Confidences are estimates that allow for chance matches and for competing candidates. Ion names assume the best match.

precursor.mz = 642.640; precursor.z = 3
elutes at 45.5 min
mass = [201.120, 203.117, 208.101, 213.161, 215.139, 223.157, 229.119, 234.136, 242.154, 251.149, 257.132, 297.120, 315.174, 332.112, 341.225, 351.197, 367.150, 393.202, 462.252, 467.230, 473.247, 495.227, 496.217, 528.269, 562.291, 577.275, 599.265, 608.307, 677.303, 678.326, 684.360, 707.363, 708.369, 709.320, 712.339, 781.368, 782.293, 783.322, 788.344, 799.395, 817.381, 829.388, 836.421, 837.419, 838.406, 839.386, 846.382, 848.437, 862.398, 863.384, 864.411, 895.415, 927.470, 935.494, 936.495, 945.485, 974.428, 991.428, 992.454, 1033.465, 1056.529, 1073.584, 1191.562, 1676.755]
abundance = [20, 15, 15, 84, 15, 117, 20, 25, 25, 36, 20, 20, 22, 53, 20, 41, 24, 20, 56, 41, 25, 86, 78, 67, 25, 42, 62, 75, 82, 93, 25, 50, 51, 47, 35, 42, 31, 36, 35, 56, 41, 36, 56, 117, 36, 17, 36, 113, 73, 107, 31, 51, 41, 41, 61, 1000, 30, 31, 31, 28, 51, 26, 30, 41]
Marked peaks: y3-NH3 at 315.174, a4 at 467.230, b4 at 495.227, y9++ at 496.217, y5 at 562.291, b5 at 608.307, y6 at 677.303, b6 at 707.363, y7-NH3 at 788.344, b15-H2O++ at 817.381, b7 at 836.421, y8 at 862.398, b8 at 935.494, y9-NH3 at 974.428, y9 at 991.428
Best match: DELHIVEVEGQDTEGQK (very high)
Modified residues: none
Calculated mass: 1924.9014 Da
Backbone bonds with an ion: 8 of 16
Neutral mass: 1924.898 Da
Stretches of unproven order: D1-H4, G10-Q11, T13-K17

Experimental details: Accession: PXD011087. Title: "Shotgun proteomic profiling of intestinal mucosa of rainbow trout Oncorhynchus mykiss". Sample origin: Oncorhynchus mykiss. Protein cleavage by trypsin. Instrument used: TripleTOF 5600.